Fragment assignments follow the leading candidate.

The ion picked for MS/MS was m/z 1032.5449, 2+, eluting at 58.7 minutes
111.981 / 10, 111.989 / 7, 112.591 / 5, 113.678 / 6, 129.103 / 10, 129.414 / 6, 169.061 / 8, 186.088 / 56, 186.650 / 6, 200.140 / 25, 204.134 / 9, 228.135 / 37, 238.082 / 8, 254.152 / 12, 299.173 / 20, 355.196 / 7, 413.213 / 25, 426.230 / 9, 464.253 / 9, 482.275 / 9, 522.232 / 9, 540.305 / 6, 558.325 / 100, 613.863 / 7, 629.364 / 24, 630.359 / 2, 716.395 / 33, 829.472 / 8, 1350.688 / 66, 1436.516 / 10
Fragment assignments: 204.13 [y2 +GK]; 558.33 [y6]; 629.36 [y7 +A]; 716.40 [y8 +S]; 829.47 [y9 +I]; 1350.69 [y14]; 186.09 [b2 +AN]; 299.17 [b3 +L]; 413.21 [b4 +N]; 129.10 [y1-H2O]; 540.31 [y6-H2O]; 169.06 [b2-NH3]; 200.14 [int NL-CO]; 228.14 [int NL]; 355.20 [int PSGL]; 522.23 [int PGFYG]
Candidate: ANLNISTPGFYGISAPSGLGK
Confidence: 90%
Other candidates: none close
Modified residues: none; Chemical formula: C93H146N24O29; Calculated mass: 2063.0688 Da; Source protein: ABC transporter ATP-binding protein/permease (TPE_1370, S5ZUK1); Residues whose order the peaks leave open: A1-N2, I5-T7, P8-G12, P16-L19, G20-K21

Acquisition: Recorded for this sample: organism: Treponema pedis; material: cell pellet. Protease: trypsin. Note that the instrument was Q Exactive.